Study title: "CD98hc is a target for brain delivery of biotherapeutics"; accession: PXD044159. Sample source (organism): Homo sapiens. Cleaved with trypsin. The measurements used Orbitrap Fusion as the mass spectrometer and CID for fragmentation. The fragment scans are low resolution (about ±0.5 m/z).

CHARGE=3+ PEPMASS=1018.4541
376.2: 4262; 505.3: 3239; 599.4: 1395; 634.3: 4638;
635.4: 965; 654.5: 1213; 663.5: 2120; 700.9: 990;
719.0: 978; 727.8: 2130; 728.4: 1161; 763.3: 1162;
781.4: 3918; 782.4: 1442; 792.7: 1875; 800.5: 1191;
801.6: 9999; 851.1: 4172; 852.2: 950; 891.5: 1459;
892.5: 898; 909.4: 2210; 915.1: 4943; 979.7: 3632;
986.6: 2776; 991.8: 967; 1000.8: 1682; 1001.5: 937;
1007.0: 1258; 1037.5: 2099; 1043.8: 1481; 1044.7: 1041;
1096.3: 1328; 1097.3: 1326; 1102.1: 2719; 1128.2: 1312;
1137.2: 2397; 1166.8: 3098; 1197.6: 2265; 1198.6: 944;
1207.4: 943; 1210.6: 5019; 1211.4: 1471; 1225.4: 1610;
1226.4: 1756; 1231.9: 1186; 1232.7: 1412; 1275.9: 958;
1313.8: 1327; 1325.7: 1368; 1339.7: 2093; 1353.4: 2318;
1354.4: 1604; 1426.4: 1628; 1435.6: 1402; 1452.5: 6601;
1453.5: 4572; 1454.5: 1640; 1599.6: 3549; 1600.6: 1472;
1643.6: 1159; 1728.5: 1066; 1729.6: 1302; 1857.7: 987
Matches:
1. TTPQYMENMEQVFEQC(+57.02)QQFEEK(+229.16) (confidence 99%)
Modifications: carbamidomethylation on C16 and a TMT 6/10/11-plex tag on K22
Molecular formula: C128[13C]4H198N31[15N]O45S3
Error: -1.7 ppm
Bonds covered: 18 of 21
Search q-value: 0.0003
Observed mass: 3052.340 Da
Interpreted peaks:
376.2  y1+
505.3  y2+
599.4  y7++
634.3  y3+
635.4  y3+ isotope
663.5  y8++
727.8  y9++
763.3  y4-H2O+
781.4  y4+
782.4  y4+ isotope
800.5  b13++
801.6  y10++
851.1  y11++
891.5  y5-H2O+
892.5  y5-H2O+ isotope
909.4  y5+
915.1  y12++
979.7  y13++
1037.5  y6+
1096.3  b9+
1102.1  y15++
1137.2  b18++
1166.8  y16++
1197.6  y7+
1198.6  y7+ isotope
1207.4  b10-H2O+
1210.6  b19++
1225.4  b10+
1231.9  y17++
1313.8  y18++
1325.7  y8+
1339.7  b21++
1353.4  b11+
1354.4  b11+ isotope
1426.4  y20++
1435.6  b12-NH3+
1452.5  b12+
1453.5  b12+ isotope
1599.6  b13+
1600.6  b13+ isotope
1728.5  b14+
1729.6  b14+ isotope